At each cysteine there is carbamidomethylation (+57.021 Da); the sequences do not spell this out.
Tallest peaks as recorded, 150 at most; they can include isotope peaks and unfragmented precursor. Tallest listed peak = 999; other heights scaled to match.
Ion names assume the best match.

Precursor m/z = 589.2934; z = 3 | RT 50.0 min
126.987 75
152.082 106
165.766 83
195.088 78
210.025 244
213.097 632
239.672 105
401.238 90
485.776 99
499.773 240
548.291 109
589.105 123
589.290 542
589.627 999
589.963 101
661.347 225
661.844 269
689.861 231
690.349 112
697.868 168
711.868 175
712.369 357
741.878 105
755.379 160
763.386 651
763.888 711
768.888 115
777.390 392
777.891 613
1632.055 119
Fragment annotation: y2 at 213.097 | b9²⁺ at 499.773 | b10²⁺ at 548.291 | b12²⁺ at 661.347 | b13²⁺ at 711.868 | b14²⁺ at 777.390 | y2-H2O at 195.088 | parent³⁺ at 589.290 | parent³⁺ isotope at 589.627 | parent³⁺ 2nd isotope at 589.963 | b12²⁺ isotope at 661.844 | b14²⁺ isotope at 777.891
Top candidate: RIAEAARTEPPETMHG (90%)
Theoretical neutral mass: 1764.8577 Da | Precursor error: +0.4 ppm | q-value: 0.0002 | Taxon: Trypanosoma cruzi | Neutral mass: 1764.858 Da | Residues the ladder does not order: R1-E9, P11-E12, H15-G16

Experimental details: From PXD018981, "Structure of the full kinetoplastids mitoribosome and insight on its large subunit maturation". Organisms in this study: Leishmania tarentolae and Trypanosoma cruzi cruzi. The protease used was trypsin. Analysis was carried out on Q Exactive.